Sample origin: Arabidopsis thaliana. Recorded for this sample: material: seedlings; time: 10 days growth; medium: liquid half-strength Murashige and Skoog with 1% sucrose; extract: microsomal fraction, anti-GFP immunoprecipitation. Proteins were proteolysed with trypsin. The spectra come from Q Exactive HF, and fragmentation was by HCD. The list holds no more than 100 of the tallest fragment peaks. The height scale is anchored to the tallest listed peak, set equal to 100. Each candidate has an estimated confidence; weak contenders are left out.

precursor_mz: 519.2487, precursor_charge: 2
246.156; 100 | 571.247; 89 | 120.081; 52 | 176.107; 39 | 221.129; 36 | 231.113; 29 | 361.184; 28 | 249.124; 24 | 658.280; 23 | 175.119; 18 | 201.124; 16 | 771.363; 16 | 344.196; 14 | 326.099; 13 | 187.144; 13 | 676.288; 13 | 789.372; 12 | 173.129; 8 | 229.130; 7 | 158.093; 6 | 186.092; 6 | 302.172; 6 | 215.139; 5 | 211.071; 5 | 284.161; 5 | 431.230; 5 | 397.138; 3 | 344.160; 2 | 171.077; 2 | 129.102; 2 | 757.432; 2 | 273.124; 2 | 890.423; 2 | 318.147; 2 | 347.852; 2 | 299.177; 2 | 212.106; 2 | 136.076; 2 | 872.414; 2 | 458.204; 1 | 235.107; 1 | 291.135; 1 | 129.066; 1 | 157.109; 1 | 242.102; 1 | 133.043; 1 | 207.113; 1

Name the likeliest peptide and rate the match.
FTDEEVAAR
Reliability: 0.95
Not ruled out: none in contention

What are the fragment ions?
{"immonium F": 120.081, "y1-H2O": 157.109, "y1-NH3": 158.093, "y1": 175.119, "a2": 221.129, "y2-NH3": 229.130, "b2-H2O": 231.113, "y2": 246.156, "b2": 249.124, "y7-H2O": 771.363, "y7": 789.372, "y8-H2O": 872.414, "y8": 890.423}

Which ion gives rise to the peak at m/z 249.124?
m/z 249.124 is labelled b2, which refers to the first 2 residues (FT), charge 1+.

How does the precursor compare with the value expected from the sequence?
The calculated m/z comes out at 519.2485, for an error of +0.3 ppm.